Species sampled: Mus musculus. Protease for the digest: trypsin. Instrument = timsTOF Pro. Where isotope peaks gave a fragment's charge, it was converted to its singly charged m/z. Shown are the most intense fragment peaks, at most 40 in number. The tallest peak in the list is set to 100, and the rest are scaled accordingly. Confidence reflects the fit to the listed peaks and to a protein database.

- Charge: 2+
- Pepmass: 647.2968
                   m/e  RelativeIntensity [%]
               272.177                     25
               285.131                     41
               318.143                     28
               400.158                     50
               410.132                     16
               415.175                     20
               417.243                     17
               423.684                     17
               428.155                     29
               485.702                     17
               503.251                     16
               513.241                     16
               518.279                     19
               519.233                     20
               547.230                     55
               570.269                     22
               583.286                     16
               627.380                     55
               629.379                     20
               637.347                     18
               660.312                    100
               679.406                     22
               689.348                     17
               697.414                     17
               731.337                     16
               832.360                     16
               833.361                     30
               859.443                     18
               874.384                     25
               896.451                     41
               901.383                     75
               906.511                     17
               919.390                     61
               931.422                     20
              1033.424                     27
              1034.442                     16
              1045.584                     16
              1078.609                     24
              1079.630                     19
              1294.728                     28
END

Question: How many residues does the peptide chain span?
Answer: Length: 11 residues.

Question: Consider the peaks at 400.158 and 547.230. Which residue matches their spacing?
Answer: Gap of 147.072 observed, consistent with residue mass 147.068 for phenylalanine (F).

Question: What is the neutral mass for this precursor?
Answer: 1292.579 Da, from (m/z − 1.00728) × 2.

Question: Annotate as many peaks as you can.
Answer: 285.131 = b2, 400.158 = b3, 513.241 = HDFL internal, 519.233 = a4, 547.230 = b4, 660.312 = b5, 832.360 = b7, 901.383 = b8-H2O, 919.390 = b8

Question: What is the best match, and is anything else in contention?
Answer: FHDFLGDSWGI (99%)

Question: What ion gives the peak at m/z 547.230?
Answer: The peak at m/z 547.230 is the ion b4, which here means the first 4 residues (FHDF), charge 1+.

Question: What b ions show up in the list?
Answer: b2, b3, b4, b5, b7 and b8.

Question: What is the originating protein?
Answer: Peroxiredoxin-6 (Prdx6, O08709), residues 25 to 35.

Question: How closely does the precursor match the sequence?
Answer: The calculated m/z equals 647.2986; accordingly, the error equals -2.7 ppm.